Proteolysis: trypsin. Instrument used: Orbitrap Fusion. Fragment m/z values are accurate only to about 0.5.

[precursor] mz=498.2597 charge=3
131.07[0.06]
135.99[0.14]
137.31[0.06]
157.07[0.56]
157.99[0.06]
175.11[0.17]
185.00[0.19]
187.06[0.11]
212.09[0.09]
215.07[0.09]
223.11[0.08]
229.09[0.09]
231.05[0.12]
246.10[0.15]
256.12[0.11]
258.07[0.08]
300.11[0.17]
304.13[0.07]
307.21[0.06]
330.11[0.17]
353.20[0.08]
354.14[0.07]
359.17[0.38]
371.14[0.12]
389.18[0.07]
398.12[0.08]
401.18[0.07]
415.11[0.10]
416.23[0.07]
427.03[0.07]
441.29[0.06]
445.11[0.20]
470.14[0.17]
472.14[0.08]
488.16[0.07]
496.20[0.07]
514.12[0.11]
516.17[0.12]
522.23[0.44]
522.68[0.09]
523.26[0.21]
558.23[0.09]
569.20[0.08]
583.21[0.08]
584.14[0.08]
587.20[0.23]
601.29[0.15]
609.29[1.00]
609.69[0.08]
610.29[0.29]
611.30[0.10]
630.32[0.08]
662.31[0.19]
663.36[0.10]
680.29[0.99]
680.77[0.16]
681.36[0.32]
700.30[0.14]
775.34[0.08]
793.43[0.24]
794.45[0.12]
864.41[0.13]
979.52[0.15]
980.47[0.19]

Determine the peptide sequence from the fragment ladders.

The precursor appears at m/z 498.2597 with charge 3+; its neutral mass is 1491.757 Da.

y series from the C-terminal end, starting value H2O + H+ (19.018):
y1 175.11: +156.09 = R
y2 246.10: +70.99 = A
y3 359.17: +113.07 = L/I
y4 522.23: +163.06 = Y
y5 609.29: +87.06 = S
y6 680.29: +71.00 = A
y7 793.43: +113.14 = L/I
y8 864.41: +70.98 = A
y9 979.52: +115.11 = D
MH+ exceeds the last y ion by 513.24, corresponding to a stretch of undetermined residues

Reading from the N-terminal end, the b series starts at a proton (1.007):
b2 185.00: +183.99 = a gap that fits A + L/I, or P + S (order open)
b3 300.11: +115.11 = D
b4 415.11: +115.00 = D
b5 514.12: +99.01 = V
b(n) 700.30: +186.18 = a gap that fits W, or A + D, or E + G, or S + V (order open)

What the steps support is (183.99 Da)DDVDALASYLAR; they leave the rest open. Read L as L or I.

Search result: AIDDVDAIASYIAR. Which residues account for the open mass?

AI weighs 184.121, for the gap of 183.99.
Peptide mass: 1491.757 Da (calculated).

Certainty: 99%
Peak identities: imm Y (135.99), a2 or y1-18 (157.07), y1 (175.11), b2 (185.00), y2-17 (229.09), y2 (246.10), b3 (300.11), y3 (359.17), b4 (415.11), b5-18 (496.20), b5 (514.12), y4 (522.23), y5 (609.29), y6-18 (662.31), y6-18 isotope (663.36), y6 (680.29), b7 (700.30), y7 (793.43), y7 isotope (794.45), y8 (864.41), y9 (979.52)